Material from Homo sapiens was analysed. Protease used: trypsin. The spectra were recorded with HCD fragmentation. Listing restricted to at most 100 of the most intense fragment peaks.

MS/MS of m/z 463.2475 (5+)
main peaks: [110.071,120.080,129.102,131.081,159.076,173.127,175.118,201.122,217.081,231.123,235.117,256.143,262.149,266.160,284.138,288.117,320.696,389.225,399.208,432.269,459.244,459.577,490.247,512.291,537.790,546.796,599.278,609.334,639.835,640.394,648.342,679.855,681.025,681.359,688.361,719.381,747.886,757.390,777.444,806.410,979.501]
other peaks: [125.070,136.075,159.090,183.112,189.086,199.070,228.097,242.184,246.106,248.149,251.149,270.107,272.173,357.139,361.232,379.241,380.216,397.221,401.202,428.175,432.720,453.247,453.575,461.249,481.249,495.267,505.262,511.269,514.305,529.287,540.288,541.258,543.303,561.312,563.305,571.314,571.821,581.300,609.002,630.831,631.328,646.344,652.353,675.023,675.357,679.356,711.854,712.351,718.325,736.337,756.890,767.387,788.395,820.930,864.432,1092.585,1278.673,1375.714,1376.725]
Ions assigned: 110.07 immonium H | 131.08 int. SA-28 | 159.08 int. SA | 159.09 immonium W | 173.13 a2 | 175.12 y1 | 183.11 b2-18 | 189.09 int. SE-28 | 199.07 int. SE-18 | 201.12 b2 | 217.08 int. SE | 228.10 int. SAS-18 | 235.12 int. HP | 242.18 int. LK | 246.11 int. SAS | 251.15 int. LH | 256.14 int. PW-28 | 262.15 y2 | 266.16 int. KH | 270.11 int. ASE-18 | 284.14 int. PW | 288.12 int. ASE | 320.70 y5^2 | 379.24 int. LKH | 380.22 y6-18^2 | 389.23 y6^2 | 397.22 int. PWL | 399.21 y3 | 401.20 int. SEAL | 459.24 y11^3 | 459.58 y11^3 iso1 | 481.25 y8-18^2 | 495.27 y4-17 | 512.29 y4 | 537.79 y9-18^2 | 541.26 b6-18 | 546.80 y9^2 | 599.28 int. PWLSD | 609.00 y15^3 | 609.33 y15^3 iso1 | 630.83 y10-18^2 | 631.33 y10-17^2 | 639.84 y10^2 | 679.36 y11-18^2 | 679.86 y11-18^2 iso1 | 681.03 y17^3 | 681.36 y17^3 iso1 | 688.36 y11^2 | 736.34 int. PWLSDH | 747.89 y12-18^2 | 756.89 y12^2 | 757.39 y12^2 iso1 | 777.44 y6 | 820.93 y13^2 | 979.50 y8 | 1092.59 y9 | 1278.67 y10 | 1375.71 y11 | 1376.73 y11 iso1
Best match: ISASEALKHPWLSDHKLHSR, 99%
Modified residues: none | Calculated monoisotopic mass: 2311.2185 Da | Cleavages seen: 15 of 19 | Source protein: Myosin light chain kinase family member 4 (MYLK4, Q86YV6) | Protein positions: 350-369 | Protein's organism: Homo sapiens